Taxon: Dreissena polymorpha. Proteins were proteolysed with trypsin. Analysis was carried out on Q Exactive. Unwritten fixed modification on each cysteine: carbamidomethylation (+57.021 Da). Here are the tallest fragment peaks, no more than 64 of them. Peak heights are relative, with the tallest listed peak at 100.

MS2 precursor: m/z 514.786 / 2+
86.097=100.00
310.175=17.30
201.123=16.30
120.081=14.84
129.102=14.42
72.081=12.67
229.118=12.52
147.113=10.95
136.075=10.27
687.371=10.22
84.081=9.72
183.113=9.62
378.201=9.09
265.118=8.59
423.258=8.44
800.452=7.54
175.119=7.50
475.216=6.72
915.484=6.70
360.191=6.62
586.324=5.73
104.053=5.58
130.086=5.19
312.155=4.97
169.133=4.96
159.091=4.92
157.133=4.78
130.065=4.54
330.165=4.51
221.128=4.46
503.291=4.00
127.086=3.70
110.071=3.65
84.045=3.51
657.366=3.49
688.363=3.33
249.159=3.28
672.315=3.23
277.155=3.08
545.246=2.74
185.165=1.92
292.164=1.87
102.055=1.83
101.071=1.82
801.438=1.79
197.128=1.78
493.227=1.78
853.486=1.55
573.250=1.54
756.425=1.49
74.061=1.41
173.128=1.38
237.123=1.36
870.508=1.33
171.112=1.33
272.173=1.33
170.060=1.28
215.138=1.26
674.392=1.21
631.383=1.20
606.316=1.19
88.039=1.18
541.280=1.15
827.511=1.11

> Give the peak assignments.
147.113: y1 +K
310.175: y2 +Y
423.258: y3 +L
586.324: y4 +Y
687.371: y5 +T
800.452: y6 +I
915.484: y7 +D
229.118: b2 +LD
606.316: b5 +ITY
129.102: y1-H2O
130.086: y1-NH3
292.164: y2-H2O
201.123: a2
197.128: internal IT-H2O
215.138: internal IT
237.123: internal TY-CO
249.159: internal YL-CO
265.118: internal TY
277.155: internal YL
312.155: internal DIT-H2O
330.165: internal DIT
360.191: internal ITY-H2O
378.201: internal ITY
493.227: internal DITY
74.061: immonium T
84.081: immonium K-NH3
86.097: immonium L/I
88.039: immonium D
136.075: immonium Y

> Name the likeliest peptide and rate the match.
LDITYLYK (prob. 0.99)

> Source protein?
Transglutaminase-like domain-containing protein (DPMN_180250, A0A9D4EDV7), residues 480 to 487.